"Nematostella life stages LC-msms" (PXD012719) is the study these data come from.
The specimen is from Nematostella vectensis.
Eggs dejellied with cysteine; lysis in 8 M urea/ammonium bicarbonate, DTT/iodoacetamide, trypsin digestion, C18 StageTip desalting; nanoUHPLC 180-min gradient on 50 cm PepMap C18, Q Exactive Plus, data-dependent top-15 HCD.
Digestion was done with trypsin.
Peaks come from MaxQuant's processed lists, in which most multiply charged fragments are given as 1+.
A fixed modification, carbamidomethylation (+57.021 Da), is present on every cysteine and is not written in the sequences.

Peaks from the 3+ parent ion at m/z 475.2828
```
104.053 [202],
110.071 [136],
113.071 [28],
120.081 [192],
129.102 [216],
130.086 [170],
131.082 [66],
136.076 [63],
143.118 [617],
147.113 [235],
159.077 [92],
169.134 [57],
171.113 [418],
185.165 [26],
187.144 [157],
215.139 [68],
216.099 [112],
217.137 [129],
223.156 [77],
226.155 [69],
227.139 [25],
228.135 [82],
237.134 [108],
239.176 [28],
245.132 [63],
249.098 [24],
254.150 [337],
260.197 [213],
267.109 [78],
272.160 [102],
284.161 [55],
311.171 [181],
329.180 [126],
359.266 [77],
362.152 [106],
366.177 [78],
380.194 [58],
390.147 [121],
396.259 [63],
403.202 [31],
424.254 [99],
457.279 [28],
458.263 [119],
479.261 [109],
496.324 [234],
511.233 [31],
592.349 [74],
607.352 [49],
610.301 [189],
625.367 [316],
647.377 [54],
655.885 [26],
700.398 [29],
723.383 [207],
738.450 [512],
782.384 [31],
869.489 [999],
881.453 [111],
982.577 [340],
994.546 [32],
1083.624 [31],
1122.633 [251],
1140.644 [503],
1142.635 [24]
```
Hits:
1. LGIGTIMLEHVLK - 99%
PTMs: none | Formula: C65H114N16O17S | Calculated monoisotopic mass: 1422.8269 Da | Intensity explained: 78% | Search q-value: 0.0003 | Taxon: Nematostella vectensis | Precursor neutral mass: 1422.827 Da
Peak identities:
m/z 147.113: y1
m/z 260.197: y2
m/z 359.266: y3
m/z 496.324: y4
m/z 625.367: y5
m/z 738.450: y6
m/z 869.489: y7
m/z 982.577: y8
m/z 1083.624: y9
m/z 1140.644: y10
m/z 655.885: y12++
m/z 171.113: b2
m/z 129.102: y1-H2O
m/z 130.086: y1-NH3
m/z 607.352: y5-H2O
m/z 1122.633: y10-H2O
m/z 424.254: b5-H2O
m/z 143.118: a2
m/z 131.082: int GT-CO
m/z 159.077: int GT
m/z 187.144: int TI-CO
m/z 215.139: int TI
m/z 217.137: int IM-CO
m/z 228.135: int GIG
m/z 237.134: int HV
m/z 245.132: int IM
m/z 249.098: int EH-H2O
m/z 254.150: int IGT-H2O
m/z 267.109: int EH
m/z 272.160: int IGT
m/z 329.180: int GIGT
m/z 366.177: int EHV
m/z 380.194: int LEH
m/z 403.202: int GTIM
m/z 479.261: int LEHV
m/z 511.233: int MLEH
m/z 104.053: immonium M
m/z 110.071: immonium H